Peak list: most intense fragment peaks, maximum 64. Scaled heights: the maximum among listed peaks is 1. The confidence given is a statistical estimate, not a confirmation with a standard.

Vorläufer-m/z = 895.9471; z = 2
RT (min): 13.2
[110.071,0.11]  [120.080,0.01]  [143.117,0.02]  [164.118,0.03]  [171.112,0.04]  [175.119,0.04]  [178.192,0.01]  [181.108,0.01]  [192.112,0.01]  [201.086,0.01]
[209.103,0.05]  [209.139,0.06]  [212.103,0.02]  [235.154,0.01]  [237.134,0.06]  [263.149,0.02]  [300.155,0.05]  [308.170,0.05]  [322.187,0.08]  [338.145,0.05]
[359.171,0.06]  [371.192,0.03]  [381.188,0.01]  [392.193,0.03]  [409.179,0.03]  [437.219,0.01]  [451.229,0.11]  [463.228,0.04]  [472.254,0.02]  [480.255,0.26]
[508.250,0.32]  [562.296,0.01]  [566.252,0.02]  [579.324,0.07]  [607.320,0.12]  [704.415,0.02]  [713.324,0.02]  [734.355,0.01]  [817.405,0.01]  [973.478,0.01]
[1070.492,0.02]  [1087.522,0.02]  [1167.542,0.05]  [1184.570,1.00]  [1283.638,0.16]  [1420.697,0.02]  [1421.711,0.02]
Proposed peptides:
- VAEAHVPNFIFDEFR [almost certain, 99%]
Chemical formula: C84H119N21O23 | Monoisotopic mass: 1789.8788 Da | Precursor mass error: +0.5 ppm | Backbone bonds with an ion: 12 of 14 | Measured neutral mass: 1789.880 Da | Stretches of unproven order: V1-A2, F9-I10
What each peak is:
110.07 H immonium
120.08 F immonium
143.12 a2
171.11 b2
175.12 y1
181.11 AH-CO internal
201.09 AE internal
209.10 AH internal
209.14 HV-CO internal
212.10 PN internal
237.13 HV internal
300.16 b3
308.17 AHV internal
322.19 y2
338.15 EAH internal
359.17 PNF internal
371.19 b4
409.18 AEAH internal
451.23 y3
472.25 PNFI internal
480.26 a5
508.25 b5
566.25 y4
579.32 a6
607.32 b6
713.32 y5
973.48 y7
1070.49 y8-NH3
1087.52 y8
1167.54 y9-NH3
1184.57 y9
1283.64 y10
1420.70 y11
1421.71 y11 iso1

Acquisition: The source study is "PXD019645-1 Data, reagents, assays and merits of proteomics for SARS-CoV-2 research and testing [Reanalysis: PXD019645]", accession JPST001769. Proteins were digested with trypsin. The instrument used was Orbitrap Fusion Lumos.